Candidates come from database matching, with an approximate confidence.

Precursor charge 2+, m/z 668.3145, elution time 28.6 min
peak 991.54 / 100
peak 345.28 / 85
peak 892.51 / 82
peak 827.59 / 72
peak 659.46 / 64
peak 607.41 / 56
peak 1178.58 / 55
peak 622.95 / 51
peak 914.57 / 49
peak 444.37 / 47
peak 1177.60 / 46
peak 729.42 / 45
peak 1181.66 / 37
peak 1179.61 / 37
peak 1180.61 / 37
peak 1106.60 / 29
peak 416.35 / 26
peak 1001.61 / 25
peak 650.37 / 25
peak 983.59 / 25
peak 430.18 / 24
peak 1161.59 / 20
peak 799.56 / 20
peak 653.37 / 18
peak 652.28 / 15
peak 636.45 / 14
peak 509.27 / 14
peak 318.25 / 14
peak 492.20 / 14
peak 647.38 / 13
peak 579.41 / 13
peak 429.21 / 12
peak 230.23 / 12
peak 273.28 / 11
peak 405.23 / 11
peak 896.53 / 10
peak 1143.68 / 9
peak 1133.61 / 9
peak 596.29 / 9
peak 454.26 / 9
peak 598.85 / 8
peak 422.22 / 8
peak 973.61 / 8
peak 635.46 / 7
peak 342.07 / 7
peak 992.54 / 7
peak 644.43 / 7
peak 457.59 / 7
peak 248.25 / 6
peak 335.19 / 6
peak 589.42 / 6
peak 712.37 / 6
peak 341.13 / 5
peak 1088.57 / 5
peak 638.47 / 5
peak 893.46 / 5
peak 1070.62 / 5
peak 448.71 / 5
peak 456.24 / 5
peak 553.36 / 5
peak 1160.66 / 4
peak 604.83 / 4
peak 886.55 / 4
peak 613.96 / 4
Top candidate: (+229.16)-DVYGYSSC(+57.02)R, very high
Modified residues: a TMT 6/10/11-plex tag on the N-terminus and carbamidomethylation on C8
Elemental formula: C54[13C]4H87N14[15N]O19S
Monoisotopic mass: 1334.6128 Da
Error: +1.2 ppm
Intensity explained: 62%
Backbone bonds with an ion: 7 of 8
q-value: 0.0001
Order not shown by the fragments: G4-Y5
Peak identities:
y2 +C(+57.02)R 335.19
y3 +S 422.22
y4 +S 509.27
y6 +GY 729.42
y7 +Y 892.51
y8 +V 991.54
b1 +(+229.16)-D 345.28
b2 +V 444.37
b3 +Y 607.41
b5 +GY 827.59
b6 +S 914.57
b7 +S 1001.61
b8 +C(+57.02) 1161.59
y2-NH3 318.25
y3-NH3 405.23
y4-NH3 492.20
y6-NH3 712.37
b3-H2O 589.42
b6-H2O 896.53
b7-H2O 983.59
b8-H2O 1143.68
a2 416.35
a3 579.41
a4 636.45
a5 799.56
a6 886.55
a8 1133.61
prec-H2O^2 659.46
y7 iso1 893.46
y8 iso1 992.54

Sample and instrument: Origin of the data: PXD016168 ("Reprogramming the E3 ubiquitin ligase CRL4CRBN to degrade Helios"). The origin of the sample is Homo sapiens. The digesting enzyme was trypsin. Instrument: Orbitrap Fusion Lumos; fragmentation: CID. Expect fragment mass errors of up to 0.5 m/z.